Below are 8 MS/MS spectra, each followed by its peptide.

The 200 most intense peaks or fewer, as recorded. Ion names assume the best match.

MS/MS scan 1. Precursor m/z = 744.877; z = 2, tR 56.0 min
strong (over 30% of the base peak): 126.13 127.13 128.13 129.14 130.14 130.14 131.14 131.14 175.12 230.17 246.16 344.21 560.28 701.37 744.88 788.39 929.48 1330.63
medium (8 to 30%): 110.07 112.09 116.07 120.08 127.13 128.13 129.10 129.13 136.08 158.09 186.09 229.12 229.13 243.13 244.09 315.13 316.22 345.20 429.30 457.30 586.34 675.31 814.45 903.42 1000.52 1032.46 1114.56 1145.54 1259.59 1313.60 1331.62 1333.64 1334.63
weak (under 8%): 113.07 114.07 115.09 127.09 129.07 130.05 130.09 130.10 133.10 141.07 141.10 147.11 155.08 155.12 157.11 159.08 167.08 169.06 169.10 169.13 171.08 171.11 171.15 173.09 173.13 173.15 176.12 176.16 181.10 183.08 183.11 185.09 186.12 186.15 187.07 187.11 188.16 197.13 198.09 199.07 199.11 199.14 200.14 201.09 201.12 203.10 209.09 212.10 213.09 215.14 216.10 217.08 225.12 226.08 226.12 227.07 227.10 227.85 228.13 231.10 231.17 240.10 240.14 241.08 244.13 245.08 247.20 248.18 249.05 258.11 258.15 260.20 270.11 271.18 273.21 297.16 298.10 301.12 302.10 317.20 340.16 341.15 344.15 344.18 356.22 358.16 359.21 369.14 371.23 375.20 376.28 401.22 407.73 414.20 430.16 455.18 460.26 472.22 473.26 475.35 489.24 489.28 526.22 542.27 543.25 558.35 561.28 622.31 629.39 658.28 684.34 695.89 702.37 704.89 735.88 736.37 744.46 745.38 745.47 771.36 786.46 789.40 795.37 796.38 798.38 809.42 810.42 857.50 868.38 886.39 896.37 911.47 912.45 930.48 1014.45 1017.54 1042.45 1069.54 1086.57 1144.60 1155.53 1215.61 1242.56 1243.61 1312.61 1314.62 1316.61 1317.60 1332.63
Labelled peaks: 112.09 -> Imm-R-NH3; 126.13 -> tag reporter; 127.13 -> tag reporter; 127.13 -> tag reporter; 128.13 -> tag reporter; 128.13 -> tag reporter; 129.13 -> tag reporter; 129.14 -> tag reporter; 130.14 -> tag reporter; 130.14 -> tag reporter; 131.14 -> tag reporter; 131.14 -> tag reporter; 157.11 -> y1-H2O; 158.09 -> y1-NH3; 159.08 -> internal DA-CO; 173.09 -> internal EA-CO; 175.12 -> y1; 176.12 -> y1 M+1; 183.08 -> internal EA-H2O; 186.09 -> internal AN; 187.07 -> internal DA; 201.09 -> internal EA; 201.12 -> internal DI-CO; 215.14 -> internal IE-CO; 216.10 -> internal NE-CO; 217.08 -> internal ED-CO; 225.12 -> internal IE-H2O; 226.08 -> internal NE-H2O; 227.07 -> internal ED-H2O; 229.12 -> internal DI; 229.13 -> y2-NH3; 230.17 -> tag ion; 231.17 -> tag ion M+1; 243.13 -> internal IE; 244.09 -> internal NE; 245.08 -> internal ED; 246.16 -> y2; 301.12 -> internal DAN; 315.13 -> internal ANE; 316.22 -> a1; 344.15 -> internal DID; 344.21 -> b1; 358.16 -> internal IED; 375.20 -> y3; 414.20 -> internal IDAN; 429.30 -> a2; 430.16 -> internal DANE; 457.30 -> b2; 472.22 -> y4-NH3; 489.24 -> y4; 542.27 -> y5-H2O; 543.25 -> y5-NH3; 558.35 -> a3; 560.28 -> y5; 561.28 -> y5 M+1; 586.34 -> b3; 658.28 -> y6-NH3; 675.31 -> y6; 684.34 -> b4-NH3; 701.37 -> b4; 702.37 -> b4 M+1; 735.88 -> parent-H2O^2; 736.37 -> parent-NH3^2; 744.88 -> parent^2; 745.38 -> parent^2 M+1; 771.36 -> y7-NH3; 786.46 -> a5; 788.39 -> y7; 789.40 -> y7 M+1; 814.45 -> b5; 886.39 -> y8-NH3; 903.42 -> y8; 911.47 -> b6-H2O; 912.45 -> b6-NH3; 929.48 -> b6; 930.48 -> b6 M+1; 1000.52 -> b7; 1014.45 -> y9-H2O; 1032.46 -> y9; 1086.57 -> a8; 1114.56 -> b8; 1145.54 -> y10; 1215.61 -> a9; 1243.61 -> b9
Suggested sequence: (tmt)-NIEDIDANEAR
Confidence: 0.99
Also possible: none

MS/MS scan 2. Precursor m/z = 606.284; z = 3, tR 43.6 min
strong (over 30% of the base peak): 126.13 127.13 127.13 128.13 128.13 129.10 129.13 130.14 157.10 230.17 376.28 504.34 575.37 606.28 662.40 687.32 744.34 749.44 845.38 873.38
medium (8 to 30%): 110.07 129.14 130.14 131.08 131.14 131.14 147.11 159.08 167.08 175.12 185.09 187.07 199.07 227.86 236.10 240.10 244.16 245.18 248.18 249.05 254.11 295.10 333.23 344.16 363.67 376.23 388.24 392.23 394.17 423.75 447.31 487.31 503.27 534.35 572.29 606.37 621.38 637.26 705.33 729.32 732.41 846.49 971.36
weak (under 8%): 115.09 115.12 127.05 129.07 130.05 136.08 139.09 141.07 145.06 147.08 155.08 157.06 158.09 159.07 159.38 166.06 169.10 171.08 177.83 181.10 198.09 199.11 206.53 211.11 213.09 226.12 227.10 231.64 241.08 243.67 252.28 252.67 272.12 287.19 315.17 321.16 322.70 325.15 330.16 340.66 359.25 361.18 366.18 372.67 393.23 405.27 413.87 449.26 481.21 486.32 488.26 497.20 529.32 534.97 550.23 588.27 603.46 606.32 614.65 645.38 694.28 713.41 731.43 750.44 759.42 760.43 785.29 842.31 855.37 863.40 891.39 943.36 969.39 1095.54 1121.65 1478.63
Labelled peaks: 126.13 -> tag reporter; 127.13 -> tag reporter; 127.13 -> tag reporter; 128.13 -> tag reporter; 128.13 -> tag reporter; 129.13 -> tag reporter; 129.14 -> tag reporter; 130.14 -> tag reporter; 130.14 -> tag reporter; 131.08 -> internal SA-CO; 131.14 -> tag reporter; 131.14 -> tag reporter; 141.07 -> internal SA-H2O; 157.10 -> internal PS-CO; 159.08 -> internal SA; 167.08 -> internal PS-H2O; 185.09 -> internal PS; 187.07 -> internal GE; 199.11 -> internal EP-CO; 227.10 -> internal EP; 230.17 -> tag ion; 244.16 -> y2-NH3^2; 252.67 -> y2^2; 254.11 -> internal PSS-H2O; 272.12 -> internal PSS; 287.19 -> b1; 322.70 -> y4-H2O^2; 359.25 -> y1-NH3; 376.28 -> y1; 388.24 -> b2; 423.75 -> y6^2; 486.32 -> y2-H2O; 487.31 -> y2-NH3; 503.27 -> b3; 504.34 -> y2; 572.29 -> b4-H3PO4; 575.37 -> y3; 606.28 -> parent^3; 645.38 -> y4-NH3; 662.40 -> y4; 687.32 -> b5-H3PO4; 731.43 -> y5-H2O; 732.41 -> y5-NH3; 744.34 -> b6-H3PO4; 749.44 -> y5; 750.44 -> y5 M+1; 785.29 -> b5; 842.31 -> b6; 846.49 -> y6; 873.38 -> b7-H3PO4; 943.36 -> a7; 971.36 -> b7
Suggested sequence: (tmt)-GTDS(ph)DGEPSSAQK(tmt)
Confidence: 0.99
Also possible: none

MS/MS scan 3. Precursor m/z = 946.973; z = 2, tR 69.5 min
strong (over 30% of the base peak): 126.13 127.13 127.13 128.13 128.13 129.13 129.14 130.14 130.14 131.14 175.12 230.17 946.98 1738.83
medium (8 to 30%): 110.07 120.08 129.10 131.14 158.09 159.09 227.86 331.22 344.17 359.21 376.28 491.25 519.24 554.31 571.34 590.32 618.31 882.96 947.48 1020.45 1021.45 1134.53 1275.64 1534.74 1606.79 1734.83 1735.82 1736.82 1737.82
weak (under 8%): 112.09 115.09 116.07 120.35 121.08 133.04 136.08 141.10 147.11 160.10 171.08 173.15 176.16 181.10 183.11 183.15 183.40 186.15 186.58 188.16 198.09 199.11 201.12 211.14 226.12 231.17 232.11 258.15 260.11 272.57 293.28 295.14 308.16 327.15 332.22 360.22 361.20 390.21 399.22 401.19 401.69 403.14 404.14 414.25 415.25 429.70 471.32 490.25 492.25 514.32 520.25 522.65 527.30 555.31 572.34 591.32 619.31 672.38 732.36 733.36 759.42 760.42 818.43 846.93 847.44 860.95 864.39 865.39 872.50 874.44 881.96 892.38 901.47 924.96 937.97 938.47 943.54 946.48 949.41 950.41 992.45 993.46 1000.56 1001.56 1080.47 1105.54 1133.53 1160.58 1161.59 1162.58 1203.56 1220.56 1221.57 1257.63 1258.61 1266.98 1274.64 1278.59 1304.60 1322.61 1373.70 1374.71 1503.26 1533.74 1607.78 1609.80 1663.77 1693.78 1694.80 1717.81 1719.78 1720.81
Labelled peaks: 112.09 -> Imm-R-NH3; 126.13 -> tag reporter; 127.13 -> tag reporter; 127.13 -> tag reporter; 128.13 -> tag reporter; 128.13 -> tag reporter; 129.13 -> tag reporter; 129.14 -> tag reporter; 130.14 -> tag reporter; 130.14 -> tag reporter; 131.14 -> tag reporter; 131.14 -> tag reporter; 133.04 -> Imm-C(cam); 158.09 -> y1-NH3; 159.09 -> Imm-W; 160.10 -> Imm-W M+1; 175.12 -> y1; 230.17 -> tag ion; 231.17 -> tag ion M+1; 331.22 -> a1; 332.22 -> a1 M+1; 344.17 -> y2-NH3; 359.21 -> b1; 360.22 -> b1 M+1; 361.20 -> y2; 399.22 -> internal ISTP; 403.14 -> internal NC(cam)GA; 491.25 -> a2; 492.25 -> a2 M+1; 519.24 -> b2; 520.25 -> b2 M+1; 554.31 -> y4-NH3; 555.31 -> y4-NH3 M+1; 571.34 -> y4; 572.34 -> y4 M+1; 590.32 -> a3; 591.32 -> a3 M+1; 618.31 -> b3; 619.31 -> b3 M+1; 672.38 -> y5; 732.36 -> b4; 733.36 -> b4 M+1; 759.42 -> y6; 760.42 -> y6 M+1; 864.39 -> a5; 865.39 -> a5 M+1; 872.50 -> y7; 892.38 -> b5; 943.54 -> y8; 949.41 -> b6; 950.41 -> b6 M+1; 992.45 -> a7; 993.46 -> a7 M+1; 1000.56 -> y9; 1001.56 -> y9 M+1; 1020.45 -> b7; 1021.45 -> b7 M+1; 1133.53 -> b8; 1134.53 -> b8 M+1; 1160.58 -> y10; 1161.59 -> y10 M+1; 1220.56 -> b9; 1221.57 -> b9 M+1; 1274.64 -> y11; 1275.64 -> y11 M+1; 1373.70 -> y12; 1374.71 -> y12 M+1; 1533.74 -> y13; 1534.74 -> y13 M+1
Suggested sequence: (tmt)-EC(cam)VNC(cam)GAISTPLWR at M+1
Confidence: 0.99
Also possible: none

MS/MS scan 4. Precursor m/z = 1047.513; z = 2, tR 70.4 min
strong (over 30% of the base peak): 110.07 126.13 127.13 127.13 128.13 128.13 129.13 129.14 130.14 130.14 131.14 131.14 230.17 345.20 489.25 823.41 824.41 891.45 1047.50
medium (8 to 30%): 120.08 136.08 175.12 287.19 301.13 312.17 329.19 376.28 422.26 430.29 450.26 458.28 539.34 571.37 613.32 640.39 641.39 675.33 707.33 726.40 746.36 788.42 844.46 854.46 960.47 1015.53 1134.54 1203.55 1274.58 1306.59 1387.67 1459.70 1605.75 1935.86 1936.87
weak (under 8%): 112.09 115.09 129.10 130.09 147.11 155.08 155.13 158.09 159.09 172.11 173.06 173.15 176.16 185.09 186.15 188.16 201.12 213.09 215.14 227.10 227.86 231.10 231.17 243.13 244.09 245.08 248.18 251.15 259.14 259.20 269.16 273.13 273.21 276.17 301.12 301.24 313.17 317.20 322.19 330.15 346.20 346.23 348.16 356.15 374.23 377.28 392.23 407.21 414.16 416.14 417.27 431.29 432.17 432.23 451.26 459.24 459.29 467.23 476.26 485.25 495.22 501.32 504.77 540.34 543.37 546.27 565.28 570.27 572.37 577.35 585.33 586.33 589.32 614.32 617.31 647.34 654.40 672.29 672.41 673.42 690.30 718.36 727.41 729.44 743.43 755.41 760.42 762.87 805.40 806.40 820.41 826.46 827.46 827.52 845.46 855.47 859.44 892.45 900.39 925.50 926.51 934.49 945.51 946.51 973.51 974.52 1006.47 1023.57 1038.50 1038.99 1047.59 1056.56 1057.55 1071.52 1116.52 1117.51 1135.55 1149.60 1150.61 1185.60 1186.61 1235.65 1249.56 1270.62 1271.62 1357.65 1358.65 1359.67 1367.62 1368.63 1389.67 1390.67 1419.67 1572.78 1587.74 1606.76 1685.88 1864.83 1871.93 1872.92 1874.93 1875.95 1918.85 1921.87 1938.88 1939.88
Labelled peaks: 112.09 -> Imm-R-NH3; 120.08 -> Imm-F; 126.13 -> tag reporter; 127.13 -> tag reporter; 127.13 -> tag reporter; 128.13 -> tag reporter; 128.13 -> tag reporter; 129.13 -> tag reporter; 129.14 -> tag reporter; 130.14 -> tag reporter; 130.14 -> tag reporter; 131.14 -> tag reporter; 131.14 -> tag reporter; 136.08 -> Imm-Y; 158.09 -> y1-NH3; 175.12 -> y1; 230.17 -> tag ion; 231.17 -> tag ion M+1; 259.20 -> a1; 287.19 -> b1; 312.17 -> y3-NH3; 313.17 -> y3-NH3 M+1; 329.19 -> y3; 330.15 -> internal PSY-H2O; 348.16 -> internal PSY; 422.26 -> a2; 450.26 -> b2; 451.26 -> b2 M+1; 459.24 -> y4-NH3; 476.26 -> y4; 495.22 -> internal PSYF; 585.33 -> a3; 586.33 -> a3 M+1; 613.32 -> b3; 614.32 -> b3 M+1; 726.40 -> b4; 727.41 -> b4 M+1; 805.40 -> y7-H2O; 806.40 -> y7-H2O M+1; 823.41 -> y7; 824.41 -> y7 M+1; 854.46 -> b5; 855.47 -> b5 M+1; 925.50 -> b6; 926.51 -> b6 M+1; 1038.50 -> parent-NH3^2; 1270.62 -> b9; 1271.62 -> b9 M+1; 1367.62 -> y12
Suggested sequence: (tmt)-GYYLQATEDPSYFPGR at M+1
Confidence: 0.99
Also possible: none

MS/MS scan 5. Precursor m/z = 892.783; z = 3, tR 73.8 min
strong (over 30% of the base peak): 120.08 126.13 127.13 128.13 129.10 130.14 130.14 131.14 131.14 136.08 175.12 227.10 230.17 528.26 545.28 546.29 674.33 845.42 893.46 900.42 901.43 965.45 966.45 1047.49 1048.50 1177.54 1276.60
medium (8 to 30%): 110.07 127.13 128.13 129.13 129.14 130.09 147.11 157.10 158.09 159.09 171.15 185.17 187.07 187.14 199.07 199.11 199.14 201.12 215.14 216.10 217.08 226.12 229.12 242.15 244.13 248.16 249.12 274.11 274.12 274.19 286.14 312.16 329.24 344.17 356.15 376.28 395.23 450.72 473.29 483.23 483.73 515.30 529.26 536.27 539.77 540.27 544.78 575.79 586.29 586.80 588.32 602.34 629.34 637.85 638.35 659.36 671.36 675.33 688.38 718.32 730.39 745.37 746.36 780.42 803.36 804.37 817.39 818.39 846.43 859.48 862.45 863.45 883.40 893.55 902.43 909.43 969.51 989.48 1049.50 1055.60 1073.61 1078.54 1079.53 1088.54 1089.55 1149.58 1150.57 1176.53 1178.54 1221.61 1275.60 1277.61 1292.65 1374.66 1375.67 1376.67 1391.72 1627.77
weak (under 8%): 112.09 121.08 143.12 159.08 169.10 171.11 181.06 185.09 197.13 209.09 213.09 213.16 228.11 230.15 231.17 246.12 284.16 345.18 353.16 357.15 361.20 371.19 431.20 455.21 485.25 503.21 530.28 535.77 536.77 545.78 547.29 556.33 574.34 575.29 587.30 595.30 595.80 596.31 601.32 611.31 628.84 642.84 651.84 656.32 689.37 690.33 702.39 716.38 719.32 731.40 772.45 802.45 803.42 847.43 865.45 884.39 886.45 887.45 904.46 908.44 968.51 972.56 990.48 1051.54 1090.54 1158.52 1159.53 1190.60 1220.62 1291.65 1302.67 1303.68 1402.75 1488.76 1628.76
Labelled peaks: 112.09 -> Imm-R-NH3; 120.08 -> Imm-F; 121.08 -> Imm-F M+1; 126.13 -> tag reporter; 127.13 -> tag reporter; 127.13 -> tag reporter; 128.13 -> tag reporter; 128.13 -> tag reporter; 129.13 -> tag reporter; 129.14 -> tag reporter; 130.14 -> tag reporter; 130.14 -> tag reporter; 131.14 -> tag reporter; 131.14 -> tag reporter; 157.10 -> b2; 158.09 -> y1-NH3; 159.09 -> Imm-W; 175.12 -> y1; 230.17 -> tag ion; 231.17 -> tag ion M+1; 274.11 -> internal GES; 286.14 -> b3; 344.17 -> y2-NH3; 345.18 -> y2-NH3 M+1; 356.15 -> internal PEE; 357.15 -> internal PEE M+1; 361.20 -> y2; 431.20 -> y3-NH3; 450.72 -> y7^2; 503.21 -> internal EFPE; 528.26 -> y4-NH3; 529.26 -> y4-NH3 M+1; 535.77 -> b8-H2O^2; 544.78 -> b8^2; 545.28 -> y4; 546.29 -> y4 M+1; 547.29 -> y4 M+2; 556.33 -> internal K(tmt)DT-H2O; 574.34 -> internal K(tmt)DT; 586.29 -> b9-H2O^2; 586.80 -> b9-H2O^2 M+1; 587.30 -> b9-H2O^2 M+2; 588.32 -> internal DK(tmt)D; 595.30 -> b9^2; 595.80 -> b9^2 M+1; 596.31 -> b9^2 M+2; 642.84 -> b10-H2O^2; 651.84 -> b10^2; 656.32 -> y5-H2O; 674.33 -> y5; 675.33 -> y5 M+1; 688.38 -> internal SQDK(tmt); 689.37 -> internal DK(tmt)DT; 716.38 -> internal QDK(tmt)D; 883.40 -> y7-NH3; 884.39 -> y7-NH3 M+1; 900.42 -> y7; 901.43 -> y7 M+1; 902.43 -> y7 M+2; 1047.49 -> y8; 1048.50 -> y8 M+1; 1049.50 -> y8 M+2; 1088.54 -> b8; 1089.55 -> b8 M+1; 1090.54 -> b8 M+2; 1149.58 -> b19-H2O^2; 1158.52 -> y9-H2O; 1159.53 -> y9-H2O M+1; 1176.53 -> y9; 1177.54 -> y9 M+1; 1178.54 -> y9 M+2; 1275.60 -> y10; 1276.60 -> y10 M+1; 1277.61 -> y10 M+2; 1302.67 -> b10; 1303.68 -> b10 M+1; 1374.66 -> y11
Suggested sequence: VGESQDK(tmt)DTLVVEFPEEPSWR
Confidence: 0.99
Also possible: none

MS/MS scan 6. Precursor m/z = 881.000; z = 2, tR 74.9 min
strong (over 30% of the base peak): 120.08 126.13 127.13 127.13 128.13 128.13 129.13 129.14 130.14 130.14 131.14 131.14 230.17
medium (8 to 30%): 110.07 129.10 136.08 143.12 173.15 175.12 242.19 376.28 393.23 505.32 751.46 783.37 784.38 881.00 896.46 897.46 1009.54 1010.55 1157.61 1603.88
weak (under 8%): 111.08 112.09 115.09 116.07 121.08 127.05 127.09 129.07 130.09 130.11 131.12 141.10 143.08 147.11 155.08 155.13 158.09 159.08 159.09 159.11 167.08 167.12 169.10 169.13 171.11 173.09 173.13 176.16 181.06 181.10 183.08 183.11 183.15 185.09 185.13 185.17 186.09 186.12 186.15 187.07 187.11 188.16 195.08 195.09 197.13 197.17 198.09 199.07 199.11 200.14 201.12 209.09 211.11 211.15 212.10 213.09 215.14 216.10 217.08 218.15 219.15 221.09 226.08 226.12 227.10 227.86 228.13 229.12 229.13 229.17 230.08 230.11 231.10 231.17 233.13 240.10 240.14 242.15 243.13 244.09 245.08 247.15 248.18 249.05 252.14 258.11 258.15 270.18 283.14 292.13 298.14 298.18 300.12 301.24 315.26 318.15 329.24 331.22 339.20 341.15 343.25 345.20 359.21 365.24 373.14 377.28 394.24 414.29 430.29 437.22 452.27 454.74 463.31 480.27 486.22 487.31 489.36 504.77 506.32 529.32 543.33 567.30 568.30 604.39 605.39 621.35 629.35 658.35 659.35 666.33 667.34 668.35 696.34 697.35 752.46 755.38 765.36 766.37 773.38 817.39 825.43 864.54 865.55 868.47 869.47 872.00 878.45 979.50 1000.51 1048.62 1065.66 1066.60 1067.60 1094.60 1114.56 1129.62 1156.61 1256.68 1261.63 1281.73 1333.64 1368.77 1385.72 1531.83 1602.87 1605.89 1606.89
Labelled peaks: 120.08 -> Imm-F; 121.08 -> Imm-F M+1; 126.13 -> tag reporter; 127.13 -> tag reporter; 127.13 -> tag reporter; 128.13 -> tag reporter; 128.13 -> tag reporter; 129.13 -> tag reporter; 129.14 -> tag reporter; 130.14 -> tag reporter; 130.14 -> tag reporter; 131.14 -> tag reporter; 131.14 -> tag reporter; 136.08 -> Imm-Y; 230.17 -> tag ion; 231.17 -> tag ion M+1; 365.24 -> a1; 376.28 -> y1; 377.28 -> y1 M+1; 393.23 -> b1; 394.24 -> b1 M+1; 452.27 -> a2; 480.27 -> b2; 487.31 -> y2-H2O; 505.32 -> y2; 506.32 -> y2 M+1; 567.30 -> b3; 568.30 -> b3 M+1; 604.39 -> y3; 605.39 -> y3 M+1; 668.35 -> a4; 696.34 -> b4; 697.35 -> b4 M+1; 751.46 -> y4; 752.46 -> y4 M+1; 755.38 -> a5; 765.36 -> b5-H2O; 766.37 -> b5-H2O M+1; 783.37 -> b5; 784.38 -> b5 M+1; 864.54 -> y5; 865.55 -> y5 M+1; 868.47 -> a6; 869.47 -> a6 M+1; 878.45 -> b6-H2O; 896.46 -> b6; 897.46 -> b6 M+1; 1009.54 -> b7; 1010.55 -> b7 M+1; 1156.61 -> b8; 1157.61 -> b8 M+1
Suggested sequence: (tmt)-YSSESILFVEK(tmt) at M+1
Confidence: 0.99
Also possible: none

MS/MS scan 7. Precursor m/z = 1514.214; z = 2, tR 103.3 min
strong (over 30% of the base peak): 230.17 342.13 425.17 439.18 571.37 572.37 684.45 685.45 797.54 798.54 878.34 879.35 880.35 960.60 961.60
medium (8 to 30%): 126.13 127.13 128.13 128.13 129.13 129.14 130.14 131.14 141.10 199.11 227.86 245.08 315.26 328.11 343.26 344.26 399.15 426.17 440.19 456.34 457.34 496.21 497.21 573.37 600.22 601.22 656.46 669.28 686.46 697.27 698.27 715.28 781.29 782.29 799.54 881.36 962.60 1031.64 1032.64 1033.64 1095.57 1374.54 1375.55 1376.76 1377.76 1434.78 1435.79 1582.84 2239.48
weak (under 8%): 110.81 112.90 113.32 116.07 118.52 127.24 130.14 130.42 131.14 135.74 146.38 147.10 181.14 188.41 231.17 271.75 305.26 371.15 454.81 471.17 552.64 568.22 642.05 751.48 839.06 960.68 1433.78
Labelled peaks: 126.13 -> tag reporter; 127.13 -> tag reporter; 128.13 -> tag reporter; 128.13 -> tag reporter; 129.13 -> tag reporter; 129.14 -> tag reporter; 130.14 -> tag reporter; 130.14 -> tag reporter; 131.14 -> tag reporter; 131.14 -> tag reporter; 230.17 -> tag ion; 231.17 -> tag ion M+1; 315.26 -> a1; 328.11 -> internal PDD; 342.13 -> internal PED; 343.26 -> b1; 344.26 -> b1 M+1; 399.15 -> internal PDDA; 425.17 -> internal PPDD; 426.17 -> internal PPDD M+1; 439.18 -> internal PPED; 440.19 -> internal PPED M+1; 456.34 -> b2; 471.17 -> internal PEDE; 496.21 -> internal PPDDA; 497.21 -> internal PPDDA M+1; 568.22 -> internal PPEDE; 571.37 -> b3; 572.37 -> b3 M+1; 573.37 -> b3 M+2; 600.22 -> internal PEDEE; 601.22 -> internal PEDEE M+1; 656.46 -> a4; 684.45 -> b4; 685.45 -> b4 M+1; 686.46 -> b4 M+2; 697.27 -> internal PPEDEE; 698.27 -> internal PPEDEE M+1; 781.29 -> y6; 782.29 -> y6 M+1; 797.54 -> b5; 798.54 -> b5 M+1; 799.54 -> b5 M+2; 878.34 -> y7; 879.35 -> y7 M+1; 880.35 -> y7 M+2; 881.36 -> y7 M+3; 960.60 -> b6; 961.60 -> b6 M+1; 962.60 -> b6 M+2; 1031.64 -> b7; 1032.64 -> b7 M+1; 1033.64 -> b7 M+2; 1376.76 -> b10; 1377.76 -> b10 M+1; 1433.78 -> b11; 1434.78 -> b11 M+1; 1435.79 -> b11 M+2
Suggested sequence: (tmt)-ILDILYATEDGFAPPDDAPPEDEEY at M+3
Confidence: 0.90
Also possible: none

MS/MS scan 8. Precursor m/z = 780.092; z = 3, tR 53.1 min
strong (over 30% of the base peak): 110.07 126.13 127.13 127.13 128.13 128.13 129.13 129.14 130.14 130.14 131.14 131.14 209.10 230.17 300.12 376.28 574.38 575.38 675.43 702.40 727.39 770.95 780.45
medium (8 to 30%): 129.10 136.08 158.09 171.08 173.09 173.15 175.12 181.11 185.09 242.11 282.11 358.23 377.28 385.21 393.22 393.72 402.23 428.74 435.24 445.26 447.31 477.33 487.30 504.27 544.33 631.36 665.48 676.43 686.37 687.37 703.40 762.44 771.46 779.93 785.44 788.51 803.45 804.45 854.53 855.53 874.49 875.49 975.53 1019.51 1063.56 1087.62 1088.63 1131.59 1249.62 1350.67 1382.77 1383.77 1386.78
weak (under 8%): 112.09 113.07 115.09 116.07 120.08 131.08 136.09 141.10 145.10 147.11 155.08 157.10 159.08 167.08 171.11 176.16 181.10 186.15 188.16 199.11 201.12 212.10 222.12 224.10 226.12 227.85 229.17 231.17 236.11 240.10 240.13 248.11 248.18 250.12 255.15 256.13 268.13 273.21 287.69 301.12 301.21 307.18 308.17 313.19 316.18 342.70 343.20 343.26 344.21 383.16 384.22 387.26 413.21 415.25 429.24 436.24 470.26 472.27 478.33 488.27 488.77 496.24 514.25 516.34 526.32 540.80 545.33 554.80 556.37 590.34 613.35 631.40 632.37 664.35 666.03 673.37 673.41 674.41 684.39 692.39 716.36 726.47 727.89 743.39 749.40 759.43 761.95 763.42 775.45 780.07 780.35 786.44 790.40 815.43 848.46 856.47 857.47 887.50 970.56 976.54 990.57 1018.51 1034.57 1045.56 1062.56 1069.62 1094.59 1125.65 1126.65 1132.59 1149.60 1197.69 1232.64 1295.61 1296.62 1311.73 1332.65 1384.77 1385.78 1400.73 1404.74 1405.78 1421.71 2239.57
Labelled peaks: 126.13 -> tag reporter; 127.13 -> tag reporter; 127.13 -> tag reporter; 128.13 -> tag reporter; 128.13 -> tag reporter; 129.13 -> tag reporter; 129.14 -> tag reporter; 130.14 -> tag reporter; 130.14 -> tag reporter; 131.14 -> tag reporter; 131.14 -> tag reporter; 230.17 -> tag ion; 231.17 -> tag ion M+1; 282.11 -> internal PSD-H2O; 287.69 -> y3^2; 300.12 -> internal PSD; 301.12 -> internal PSD M+1; 358.23 -> b1; 376.28 -> y1; 377.28 -> y1 M+1; 413.21 -> internal PSDI; 445.26 -> b2; 477.33 -> y2; 478.33 -> y2 M+1; 514.25 -> internal PSDIT; 516.34 -> a3; 526.32 -> b3-H2O; 544.33 -> b3; 545.33 -> b3 M+1; 556.37 -> y3-H2O; 574.38 -> y3; 575.38 -> y3 M+1; 613.35 -> b4-H2O; 631.36 -> b4; 632.37 -> b4 M+1; 674.41 -> a5; 675.43 -> y4; 676.43 -> y4 M+1; 684.39 -> b5-H2O; 702.40 -> b5; 703.40 -> b5 M+1; 775.45 -> a6; 785.44 -> b6-H2O; 786.44 -> b6-H2O M+1; 788.51 -> y5; 803.45 -> b6; 804.45 -> b6 M+1; 856.47 -> b7-H2O; 857.47 -> b7-H2O M+1; 874.49 -> b7; 875.49 -> b7 M+1; 975.53 -> b8; 976.54 -> b8 M+1; 990.57 -> y7; 1034.57 -> a9; 1062.56 -> b9; 1063.56 -> b9 M+1; 1069.62 -> y8-H2O; 1087.62 -> y8; 1088.63 -> y8 M+1; 1131.59 -> b10-H2O; 1132.59 -> b10-H2O M+1; 1149.60 -> b10; 1232.64 -> b11-H2O
Suggested sequence: (tmt)-QSVSATATSSTPSDITPTK(tmt) at M+1
Confidence: 0.99
Also possible: none

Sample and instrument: Sampled organism(s): Drosophila melanogaster. Experimental condition: extract: iPOND streptavidin pull-down of EdU-labelled nascent chromatin; multiplexed conditions: EdU pulse and thymidine chase replicates. The digest was prepared with trypsin. Fragmentation was carried out by HCD.